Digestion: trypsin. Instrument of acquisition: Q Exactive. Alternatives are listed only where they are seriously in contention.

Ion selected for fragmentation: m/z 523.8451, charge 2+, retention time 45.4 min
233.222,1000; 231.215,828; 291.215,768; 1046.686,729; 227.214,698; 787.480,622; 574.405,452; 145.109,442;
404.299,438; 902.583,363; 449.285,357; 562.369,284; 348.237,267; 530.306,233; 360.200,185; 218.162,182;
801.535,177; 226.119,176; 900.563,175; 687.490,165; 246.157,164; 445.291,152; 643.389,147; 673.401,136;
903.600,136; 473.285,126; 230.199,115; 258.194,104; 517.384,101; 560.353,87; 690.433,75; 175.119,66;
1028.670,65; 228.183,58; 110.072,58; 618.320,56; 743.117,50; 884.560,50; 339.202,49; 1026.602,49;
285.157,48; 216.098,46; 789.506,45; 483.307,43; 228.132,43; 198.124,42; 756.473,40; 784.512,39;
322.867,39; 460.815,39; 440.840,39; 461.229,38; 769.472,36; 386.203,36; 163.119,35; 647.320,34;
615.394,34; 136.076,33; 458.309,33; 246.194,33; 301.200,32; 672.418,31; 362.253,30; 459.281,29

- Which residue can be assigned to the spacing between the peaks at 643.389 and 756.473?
  The two peaks differ by 113.084; this matches leucine or isoleucine (L/I), residue mass 113.084.

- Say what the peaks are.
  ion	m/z
y1 +K[iTRAQ4plex]	291.22
y2 +L	404.30
y3 +L	517.38
y4 +G	574.41
y5 +L	687.49
y6 +N	801.54
b1 +[iTRAQ4plex]-T	246.16
b2 +N	360.20
b3 +L	473.29
b4 +G	530.31
b5 +L	643.39
b6 +L	756.47
y6-NH3	784.51
a1	218.16
a3	445.29
a5	615.39
precursor	1046.69
internal NLG	285.16
whole tag	145.11

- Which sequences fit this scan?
  1. [iTRAQ4plex]-TNLGLLK[iTRAQ4plex] 99%
Another precursor seems to contribute: [iTRAQ4plex]-LPQLTGK[iTRAQ4plex] (2+, m/z 522.84): y2 348.24, y3 449.29, b3 483.31, y4 562.37, y6 787.48